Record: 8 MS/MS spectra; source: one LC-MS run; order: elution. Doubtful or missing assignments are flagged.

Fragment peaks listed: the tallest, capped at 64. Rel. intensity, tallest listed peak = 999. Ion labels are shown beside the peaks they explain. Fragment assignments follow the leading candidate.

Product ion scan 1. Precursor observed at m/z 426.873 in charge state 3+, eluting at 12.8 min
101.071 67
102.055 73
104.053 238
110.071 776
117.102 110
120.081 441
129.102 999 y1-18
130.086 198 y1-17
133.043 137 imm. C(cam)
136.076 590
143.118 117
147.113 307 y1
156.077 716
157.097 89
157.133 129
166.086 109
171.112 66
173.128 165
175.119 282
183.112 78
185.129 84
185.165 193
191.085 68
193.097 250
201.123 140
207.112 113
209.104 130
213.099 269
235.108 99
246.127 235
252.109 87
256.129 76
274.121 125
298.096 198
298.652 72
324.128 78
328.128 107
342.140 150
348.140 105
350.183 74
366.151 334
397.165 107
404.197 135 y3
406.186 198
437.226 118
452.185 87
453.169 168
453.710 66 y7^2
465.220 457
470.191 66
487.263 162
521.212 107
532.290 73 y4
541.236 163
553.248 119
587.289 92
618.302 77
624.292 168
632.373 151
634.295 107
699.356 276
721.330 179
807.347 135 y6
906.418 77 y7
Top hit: VC(cam)LVC(cam)DKPC(cam)K (strong, 90%)
Stretches of unproven order: V1-L3, C5-D6, P8-C9

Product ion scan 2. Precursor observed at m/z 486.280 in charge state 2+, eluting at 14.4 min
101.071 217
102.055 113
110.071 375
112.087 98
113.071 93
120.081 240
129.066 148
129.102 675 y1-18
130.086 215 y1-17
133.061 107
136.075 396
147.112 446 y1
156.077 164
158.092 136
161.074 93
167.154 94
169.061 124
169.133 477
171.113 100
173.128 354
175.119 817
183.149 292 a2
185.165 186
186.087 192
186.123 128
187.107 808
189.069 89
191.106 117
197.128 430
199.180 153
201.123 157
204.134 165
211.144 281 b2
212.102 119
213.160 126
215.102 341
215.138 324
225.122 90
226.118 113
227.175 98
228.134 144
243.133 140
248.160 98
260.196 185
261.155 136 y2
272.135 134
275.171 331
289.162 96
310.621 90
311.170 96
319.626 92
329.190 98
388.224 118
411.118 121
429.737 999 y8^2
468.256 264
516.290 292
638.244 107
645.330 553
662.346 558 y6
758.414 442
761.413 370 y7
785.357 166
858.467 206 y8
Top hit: LPVSNSLNK (very strong, 99%)
Stretches of unproven order: S4-L7

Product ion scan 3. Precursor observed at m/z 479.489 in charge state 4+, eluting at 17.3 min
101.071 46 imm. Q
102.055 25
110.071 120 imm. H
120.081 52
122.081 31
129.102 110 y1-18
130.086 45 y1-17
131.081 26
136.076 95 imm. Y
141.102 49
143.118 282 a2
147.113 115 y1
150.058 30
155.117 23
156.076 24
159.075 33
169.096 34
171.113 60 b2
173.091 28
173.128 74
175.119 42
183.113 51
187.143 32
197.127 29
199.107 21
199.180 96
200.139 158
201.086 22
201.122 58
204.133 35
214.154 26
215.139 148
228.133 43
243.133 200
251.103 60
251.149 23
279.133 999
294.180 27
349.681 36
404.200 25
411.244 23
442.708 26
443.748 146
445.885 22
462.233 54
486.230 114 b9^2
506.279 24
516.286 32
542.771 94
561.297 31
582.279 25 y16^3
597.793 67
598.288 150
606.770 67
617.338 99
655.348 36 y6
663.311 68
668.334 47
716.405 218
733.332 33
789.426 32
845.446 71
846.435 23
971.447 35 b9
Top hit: GLDYLHSQGTSTSHGNIK (weak, 60%)

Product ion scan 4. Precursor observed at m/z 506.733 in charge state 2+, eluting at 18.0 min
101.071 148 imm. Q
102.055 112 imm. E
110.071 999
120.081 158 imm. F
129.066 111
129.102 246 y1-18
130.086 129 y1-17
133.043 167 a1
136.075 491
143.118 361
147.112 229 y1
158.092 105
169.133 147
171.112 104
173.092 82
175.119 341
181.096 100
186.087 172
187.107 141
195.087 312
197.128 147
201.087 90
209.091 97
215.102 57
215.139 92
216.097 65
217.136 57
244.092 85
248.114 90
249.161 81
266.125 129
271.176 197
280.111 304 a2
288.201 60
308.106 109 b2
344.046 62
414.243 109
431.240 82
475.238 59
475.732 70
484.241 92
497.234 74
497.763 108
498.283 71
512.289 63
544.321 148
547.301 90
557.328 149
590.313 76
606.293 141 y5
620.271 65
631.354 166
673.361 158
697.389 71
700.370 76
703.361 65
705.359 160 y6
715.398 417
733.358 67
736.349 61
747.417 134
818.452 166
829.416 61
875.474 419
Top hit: C(cam)FVAEQMK (strong, 90%)
Source protein: Small ribosomal subunit protein uS2m (RPS2, Q9GCB9); Stretches of unproven order: C1-F2, A4-M7
Probably co-isolated: HGASIAIMGR/2 at m/z 506.78, with 175.12 (y1) | 195.09 (b2) | 266.13 (b3) | 547.30 (y5) | 747.42 (y7) | 818.45 (y8) | 875.47 (y9)

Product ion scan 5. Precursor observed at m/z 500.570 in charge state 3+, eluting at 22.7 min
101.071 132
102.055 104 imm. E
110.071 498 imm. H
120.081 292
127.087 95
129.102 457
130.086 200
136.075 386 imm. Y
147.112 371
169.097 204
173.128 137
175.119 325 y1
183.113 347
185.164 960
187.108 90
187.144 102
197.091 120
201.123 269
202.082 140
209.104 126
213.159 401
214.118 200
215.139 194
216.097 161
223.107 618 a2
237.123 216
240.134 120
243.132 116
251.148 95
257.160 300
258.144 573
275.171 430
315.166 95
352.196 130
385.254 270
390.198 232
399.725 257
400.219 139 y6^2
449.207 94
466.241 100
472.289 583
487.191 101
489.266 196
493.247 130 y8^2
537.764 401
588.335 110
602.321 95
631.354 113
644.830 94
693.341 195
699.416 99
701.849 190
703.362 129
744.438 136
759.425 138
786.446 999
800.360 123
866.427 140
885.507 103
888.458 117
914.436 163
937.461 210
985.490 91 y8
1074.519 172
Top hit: SYTYGETHLIC(cam)R (strong, 90%)
Stretches of unproven order: S1-Y4, G5-E6, T7-C11
Probably co-isolated: VNTLHAYDVVDQK/3 at m/z 501.26, with 147.11 (y1) | 214.12 (b2) | 275.17 (y2) | 315.17 (b3) | 390.20 (y3) | 489.27 (y4) | 588.34 (y5) | 703.36 (y6) | 866.43 (y7) | 914.44 (b8) | 937.46 (y8) | 1074.52 (y9)

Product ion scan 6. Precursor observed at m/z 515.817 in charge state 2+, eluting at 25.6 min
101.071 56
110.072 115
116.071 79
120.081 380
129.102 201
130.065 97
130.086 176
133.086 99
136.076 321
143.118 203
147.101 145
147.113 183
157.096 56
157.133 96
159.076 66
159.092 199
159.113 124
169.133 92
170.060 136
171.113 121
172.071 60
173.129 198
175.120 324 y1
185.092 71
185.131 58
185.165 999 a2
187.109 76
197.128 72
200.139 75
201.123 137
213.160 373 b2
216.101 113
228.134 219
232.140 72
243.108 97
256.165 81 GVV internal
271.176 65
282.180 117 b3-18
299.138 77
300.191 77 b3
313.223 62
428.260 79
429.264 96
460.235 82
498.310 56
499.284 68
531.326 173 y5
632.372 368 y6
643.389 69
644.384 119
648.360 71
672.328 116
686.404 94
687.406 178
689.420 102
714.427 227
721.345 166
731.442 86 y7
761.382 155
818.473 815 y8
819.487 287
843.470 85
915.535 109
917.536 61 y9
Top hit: LVSVTGVVTR (very strong, 99%)
Stretches of unproven order: G6-T9

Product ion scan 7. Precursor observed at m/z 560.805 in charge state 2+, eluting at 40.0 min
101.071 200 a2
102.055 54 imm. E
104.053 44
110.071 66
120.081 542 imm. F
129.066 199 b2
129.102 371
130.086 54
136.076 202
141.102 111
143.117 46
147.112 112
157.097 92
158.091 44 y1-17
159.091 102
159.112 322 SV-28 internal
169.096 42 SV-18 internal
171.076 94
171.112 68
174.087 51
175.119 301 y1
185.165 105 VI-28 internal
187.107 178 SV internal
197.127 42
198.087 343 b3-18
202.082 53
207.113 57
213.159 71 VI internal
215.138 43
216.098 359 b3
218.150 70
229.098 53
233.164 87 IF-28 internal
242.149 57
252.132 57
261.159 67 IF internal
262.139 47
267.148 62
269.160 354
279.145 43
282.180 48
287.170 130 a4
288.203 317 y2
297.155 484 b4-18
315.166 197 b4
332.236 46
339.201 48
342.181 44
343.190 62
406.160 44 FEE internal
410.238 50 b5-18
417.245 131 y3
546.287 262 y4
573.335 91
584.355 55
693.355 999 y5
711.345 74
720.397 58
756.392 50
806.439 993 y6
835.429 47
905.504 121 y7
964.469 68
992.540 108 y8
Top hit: GASVIFEEIR (very strong, 99%)
Stretches of unproven order: G1-A2

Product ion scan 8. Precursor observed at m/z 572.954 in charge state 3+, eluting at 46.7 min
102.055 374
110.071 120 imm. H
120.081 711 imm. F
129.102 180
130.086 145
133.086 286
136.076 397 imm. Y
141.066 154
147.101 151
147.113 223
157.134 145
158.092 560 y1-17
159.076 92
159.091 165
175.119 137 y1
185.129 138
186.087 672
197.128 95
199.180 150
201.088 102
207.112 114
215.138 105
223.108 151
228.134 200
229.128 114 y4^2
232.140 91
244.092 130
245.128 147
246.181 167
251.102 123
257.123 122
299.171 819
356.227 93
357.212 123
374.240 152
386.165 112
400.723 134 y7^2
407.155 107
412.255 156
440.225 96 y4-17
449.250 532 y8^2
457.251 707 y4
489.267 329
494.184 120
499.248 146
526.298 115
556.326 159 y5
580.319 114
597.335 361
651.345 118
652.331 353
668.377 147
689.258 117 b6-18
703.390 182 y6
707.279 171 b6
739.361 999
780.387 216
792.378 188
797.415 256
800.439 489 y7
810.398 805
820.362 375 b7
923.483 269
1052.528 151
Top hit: DFHGSYLPPFVPGQR (very strong, 99%)
Stretches of unproven order: D1-Y6, P12-Q14

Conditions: The sample is from Arabidopsis thaliana. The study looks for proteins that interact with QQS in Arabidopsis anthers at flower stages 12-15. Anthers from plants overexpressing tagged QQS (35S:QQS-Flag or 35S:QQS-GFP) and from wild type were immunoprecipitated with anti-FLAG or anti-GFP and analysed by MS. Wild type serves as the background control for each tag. Proteolysis: trypsin. Spectra were recorded on LTQ using HCD fragmentation.